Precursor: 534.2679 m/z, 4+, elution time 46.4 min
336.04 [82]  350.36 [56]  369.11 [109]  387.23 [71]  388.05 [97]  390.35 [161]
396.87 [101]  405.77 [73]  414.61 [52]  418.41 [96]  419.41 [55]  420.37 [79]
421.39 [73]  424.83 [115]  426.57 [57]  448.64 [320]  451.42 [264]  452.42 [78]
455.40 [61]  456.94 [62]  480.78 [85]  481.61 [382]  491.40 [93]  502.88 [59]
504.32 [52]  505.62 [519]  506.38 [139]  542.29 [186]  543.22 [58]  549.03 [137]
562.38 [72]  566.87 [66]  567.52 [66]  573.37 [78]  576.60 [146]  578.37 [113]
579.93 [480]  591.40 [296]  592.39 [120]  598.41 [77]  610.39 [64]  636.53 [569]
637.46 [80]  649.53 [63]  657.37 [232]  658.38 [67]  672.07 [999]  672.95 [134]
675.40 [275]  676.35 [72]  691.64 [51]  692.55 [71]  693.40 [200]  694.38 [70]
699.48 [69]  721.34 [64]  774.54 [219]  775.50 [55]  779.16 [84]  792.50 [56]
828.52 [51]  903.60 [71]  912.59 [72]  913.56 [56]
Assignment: [iTRAQ8plex]-C[Carbamidomethyl]HEDNVVLAVDSTTNR (0.99)
Mods: an iTRAQ 8-plex tag on the N-terminus and carbamidomethylation on C1
Elemental formula: C80[13C]7H144N27[15N]O32S
Precursor error: -0.1 ppm
Intensity explained: 36%
Backbone bonds with an ion: 8 of 15
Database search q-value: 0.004
Source protein: Translation initiation factor eIF2B subunit epsilon (Eif2b5, Q64350)
Peak assignments:
m/z 390.35: y3+
m/z 396.87: y7++
m/z 480.78: b5++
m/z 491.40: y4+
m/z 578.37: y5+
m/z 579.93: b7++
m/z 636.53: b8++
m/z 672.07: b9++
m/z 675.40: y6-H2O+
m/z 693.40: y6+
m/z 694.38: y6+ isotope
m/z 779.16: b11++
m/z 792.50: y7+

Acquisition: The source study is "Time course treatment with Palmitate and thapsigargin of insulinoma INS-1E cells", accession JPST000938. Source organism: Rattus rattus. The peptides come from proteins digested with trypsin. Instrument: LTQ Orbitrap Velos; fragmentation: CID. MS2 resolution: low (0.5 m/z tolerance).